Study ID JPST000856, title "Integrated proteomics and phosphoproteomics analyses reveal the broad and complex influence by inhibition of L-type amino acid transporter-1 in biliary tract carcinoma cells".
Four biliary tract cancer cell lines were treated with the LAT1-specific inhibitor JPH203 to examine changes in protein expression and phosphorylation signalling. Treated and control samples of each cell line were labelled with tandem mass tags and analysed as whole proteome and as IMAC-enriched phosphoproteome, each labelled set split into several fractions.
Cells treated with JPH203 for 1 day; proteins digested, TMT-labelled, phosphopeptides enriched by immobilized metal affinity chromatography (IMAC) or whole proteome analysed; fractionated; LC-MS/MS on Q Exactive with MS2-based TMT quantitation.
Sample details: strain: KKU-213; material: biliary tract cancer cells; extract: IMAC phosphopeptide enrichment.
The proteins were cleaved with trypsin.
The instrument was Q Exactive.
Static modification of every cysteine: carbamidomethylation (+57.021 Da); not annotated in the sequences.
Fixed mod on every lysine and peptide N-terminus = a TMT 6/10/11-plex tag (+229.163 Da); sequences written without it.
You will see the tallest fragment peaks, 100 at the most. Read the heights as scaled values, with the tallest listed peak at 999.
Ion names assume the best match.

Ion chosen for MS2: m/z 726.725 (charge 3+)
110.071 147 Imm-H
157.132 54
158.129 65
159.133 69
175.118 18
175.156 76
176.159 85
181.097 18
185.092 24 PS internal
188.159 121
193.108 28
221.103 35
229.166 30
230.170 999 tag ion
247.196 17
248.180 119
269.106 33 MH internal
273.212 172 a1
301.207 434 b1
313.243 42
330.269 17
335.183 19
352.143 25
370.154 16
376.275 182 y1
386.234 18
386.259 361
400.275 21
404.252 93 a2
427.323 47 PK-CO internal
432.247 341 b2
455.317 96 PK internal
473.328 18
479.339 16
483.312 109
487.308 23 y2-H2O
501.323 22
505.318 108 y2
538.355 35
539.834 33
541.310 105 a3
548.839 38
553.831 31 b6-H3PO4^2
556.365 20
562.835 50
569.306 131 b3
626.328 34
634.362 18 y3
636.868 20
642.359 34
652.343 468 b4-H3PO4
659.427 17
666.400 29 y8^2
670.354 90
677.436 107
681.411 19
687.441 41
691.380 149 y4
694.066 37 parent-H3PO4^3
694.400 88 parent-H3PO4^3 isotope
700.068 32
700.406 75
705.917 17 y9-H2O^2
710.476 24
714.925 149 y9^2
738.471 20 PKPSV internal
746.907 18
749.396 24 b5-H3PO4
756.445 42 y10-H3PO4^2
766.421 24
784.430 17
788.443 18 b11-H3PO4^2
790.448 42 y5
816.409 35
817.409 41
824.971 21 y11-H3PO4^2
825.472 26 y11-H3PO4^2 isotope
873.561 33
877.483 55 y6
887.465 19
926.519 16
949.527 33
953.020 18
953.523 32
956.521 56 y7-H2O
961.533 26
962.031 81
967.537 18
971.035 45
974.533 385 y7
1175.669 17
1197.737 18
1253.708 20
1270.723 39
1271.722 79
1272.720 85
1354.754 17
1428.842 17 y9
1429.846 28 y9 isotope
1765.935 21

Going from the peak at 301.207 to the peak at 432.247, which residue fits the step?
For a gap of 131.040, the match is methionine (M), with residue mass 131.040.

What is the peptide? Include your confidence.
AMHT(ph)PKPSVGEEK [0.99]

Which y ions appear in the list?
y1, y2, y3, y4, y5, y6, y7, y8 and y9.